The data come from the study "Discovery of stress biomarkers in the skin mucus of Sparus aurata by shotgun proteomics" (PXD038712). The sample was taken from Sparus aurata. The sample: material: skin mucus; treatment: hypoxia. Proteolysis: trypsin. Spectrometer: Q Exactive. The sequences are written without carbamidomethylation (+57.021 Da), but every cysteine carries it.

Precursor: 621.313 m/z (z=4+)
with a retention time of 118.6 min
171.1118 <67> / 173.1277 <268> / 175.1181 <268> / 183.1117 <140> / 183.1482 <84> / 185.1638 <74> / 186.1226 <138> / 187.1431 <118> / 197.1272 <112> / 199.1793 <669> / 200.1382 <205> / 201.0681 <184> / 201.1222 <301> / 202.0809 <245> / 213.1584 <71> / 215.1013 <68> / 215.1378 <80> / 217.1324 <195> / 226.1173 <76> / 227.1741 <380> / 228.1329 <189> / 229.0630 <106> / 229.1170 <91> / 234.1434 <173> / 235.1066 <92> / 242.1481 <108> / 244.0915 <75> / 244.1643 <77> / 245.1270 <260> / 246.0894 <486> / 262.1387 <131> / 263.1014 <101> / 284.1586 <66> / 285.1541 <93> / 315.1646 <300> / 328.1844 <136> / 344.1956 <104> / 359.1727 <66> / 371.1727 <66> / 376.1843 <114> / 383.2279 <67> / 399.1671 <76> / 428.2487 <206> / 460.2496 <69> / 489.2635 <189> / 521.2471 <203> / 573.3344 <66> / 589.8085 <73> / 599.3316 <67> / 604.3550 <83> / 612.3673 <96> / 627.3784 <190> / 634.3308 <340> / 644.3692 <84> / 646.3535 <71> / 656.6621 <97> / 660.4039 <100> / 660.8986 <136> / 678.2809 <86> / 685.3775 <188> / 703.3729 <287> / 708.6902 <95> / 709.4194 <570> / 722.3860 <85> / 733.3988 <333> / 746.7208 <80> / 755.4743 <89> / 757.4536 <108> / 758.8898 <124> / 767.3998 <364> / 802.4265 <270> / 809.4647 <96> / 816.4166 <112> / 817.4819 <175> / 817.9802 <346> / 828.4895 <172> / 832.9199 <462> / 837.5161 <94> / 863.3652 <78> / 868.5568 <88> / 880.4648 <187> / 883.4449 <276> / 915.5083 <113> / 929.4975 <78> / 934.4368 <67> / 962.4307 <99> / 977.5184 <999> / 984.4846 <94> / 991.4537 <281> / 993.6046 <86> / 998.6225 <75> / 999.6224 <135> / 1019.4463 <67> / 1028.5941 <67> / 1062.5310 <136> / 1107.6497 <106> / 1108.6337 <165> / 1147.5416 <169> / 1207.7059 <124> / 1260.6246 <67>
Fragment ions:
977.5184	y8
246.0894	b2
634.3308	y5
733.3988	y6
175.1181	y1
521.2471	y4
489.2635	y8++
228.1329	internal VGA
880.4648	y7
1062.5310	y19++
229.0630	b2-NH3
344.1956	internal PFV
656.6621	y17+++
708.6902	y19+++
984.4846	y17++
285.1541	internal NLG
399.1671	b4-NH3
359.1727	b3
Best candidate: MNLGVGAYRDDQGKPFVLSCVR (confidence 0.90)
Modified residues: only the fixed ones
Chemical formula: C107H172N32O32S2
Calculated monoisotopic mass: 2481.2257 Da
Backbone bonds with an ion: 9 of 21
Source protein: Aspartate aminotransferase (GOT2, A0A671UCE4)
Position in protein: 58-79
Taxon: Sparus aurata
Residues the ladder does not order: M1-N2, G4-V5, G6-K14, S19-V21